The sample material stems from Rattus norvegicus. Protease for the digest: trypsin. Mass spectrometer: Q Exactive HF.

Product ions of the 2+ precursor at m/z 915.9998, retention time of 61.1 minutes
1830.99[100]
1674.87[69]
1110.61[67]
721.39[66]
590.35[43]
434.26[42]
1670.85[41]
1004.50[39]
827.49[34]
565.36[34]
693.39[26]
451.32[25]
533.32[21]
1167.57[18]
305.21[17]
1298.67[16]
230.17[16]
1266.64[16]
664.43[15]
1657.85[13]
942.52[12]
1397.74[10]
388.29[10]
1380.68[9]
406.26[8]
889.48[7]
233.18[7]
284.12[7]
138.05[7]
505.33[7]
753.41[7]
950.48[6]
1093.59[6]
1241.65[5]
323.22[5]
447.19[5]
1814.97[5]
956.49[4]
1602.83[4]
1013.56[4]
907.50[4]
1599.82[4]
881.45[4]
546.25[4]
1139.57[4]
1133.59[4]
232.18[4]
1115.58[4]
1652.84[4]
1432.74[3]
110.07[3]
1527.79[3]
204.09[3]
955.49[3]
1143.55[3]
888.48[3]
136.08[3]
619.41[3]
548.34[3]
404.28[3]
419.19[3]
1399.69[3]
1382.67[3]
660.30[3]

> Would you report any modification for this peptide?
Yes, it has a TMTpro tag on the N-terminus and a TMTpro tag on K11.

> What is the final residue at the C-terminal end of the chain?
The residue is lysine (K).

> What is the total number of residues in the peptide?
Length: 11 residues.

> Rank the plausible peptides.
(tmtpro)-EVGMPADYVNK(tmtpro) (high)

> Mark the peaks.
136.08 = Y immonium, 284.12 = PAD internal, 305.21 = tag ion, 406.26 = a1, 434.26 = b1, 447.19 = PADY internal, 451.32 = y1, 505.33 = a2, 533.32 = b2, 546.25 = PADYV internal, 548.34 = y2-NH3, 565.36 = y2, 590.35 = b3, 660.30 = PADYVN internal, 664.43 = y3, 693.39 = a4, 721.39 = b4, 827.49 = y4, 889.48 = b6, 942.52 = y5, 1004.50 = b7, 1013.56 = y6, 1093.59 = y7-NH3, 1110.61 = y7, 1139.57 = a8, 1167.57 = b8, 1241.65 = y8, 1266.64 = b9, 1298.67 = y9, 1380.68 = b10, 1397.74 = y10, 1830.99 = parent

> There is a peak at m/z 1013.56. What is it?
The ion observed at m/z 1013.56 is y6. It represents the last 6 residues (ADYVNK), charge 1+.

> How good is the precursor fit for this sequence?
The calculated m/z comes out at 915.9994, for an error of +0.4 ppm.

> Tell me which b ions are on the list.
b1, b2, b3, b4, b6, b7, b8, b9 and b10.